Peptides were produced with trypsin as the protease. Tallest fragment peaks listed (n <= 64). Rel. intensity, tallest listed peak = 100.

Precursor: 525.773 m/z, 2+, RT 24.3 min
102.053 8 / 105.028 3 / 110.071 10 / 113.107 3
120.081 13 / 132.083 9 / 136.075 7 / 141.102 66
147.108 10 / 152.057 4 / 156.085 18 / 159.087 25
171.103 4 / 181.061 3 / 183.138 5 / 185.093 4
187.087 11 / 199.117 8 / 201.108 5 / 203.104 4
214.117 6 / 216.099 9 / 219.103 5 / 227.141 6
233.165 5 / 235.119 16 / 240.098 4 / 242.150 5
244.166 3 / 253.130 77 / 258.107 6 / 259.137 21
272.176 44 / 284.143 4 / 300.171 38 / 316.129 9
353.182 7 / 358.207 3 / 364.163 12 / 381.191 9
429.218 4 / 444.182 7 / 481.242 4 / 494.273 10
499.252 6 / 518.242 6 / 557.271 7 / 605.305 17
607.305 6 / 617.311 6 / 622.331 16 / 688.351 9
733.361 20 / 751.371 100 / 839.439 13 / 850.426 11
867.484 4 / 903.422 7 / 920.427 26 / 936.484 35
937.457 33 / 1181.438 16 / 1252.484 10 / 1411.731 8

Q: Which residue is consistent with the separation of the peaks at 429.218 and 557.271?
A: The distance between the peaks is 128.053, which fits the residue mass of glutamine (Q), 128.059.

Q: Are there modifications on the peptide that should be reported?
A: No, none to report.

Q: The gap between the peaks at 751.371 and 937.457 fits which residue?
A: The residue matching the gap of 186.086 is tryptophan (W), residue mass 186.079.

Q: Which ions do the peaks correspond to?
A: 253.130 -> y2+, 381.191 -> y3+, 494.273 -> y4+, 622.331 -> y5+, 751.371 -> y6+, 937.457 -> y7+, 300.171 -> b2+, 429.218 -> b3+, 557.271 -> b4+, 235.119 -> y2-H2O+, 364.163 -> y3-NH3+, 605.305 -> y5-NH3+, 733.361 -> y6-H2O+, 920.427 -> y7-NH3+, 272.176 -> a2+, 240.098 -> int(EQ-H2O), 242.150 -> int(QL), 258.107 -> int(EQ), 316.129 -> int(WE), 499.252 -> int(EQLQ), 110.071 -> Imm-H

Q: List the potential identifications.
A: IWEQLQPH, 0.99

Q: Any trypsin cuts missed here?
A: Zero missed sites.

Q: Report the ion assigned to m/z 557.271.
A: mz=557.271; ion=b4+; description=the first 4 residues (IWEQ), charge 1+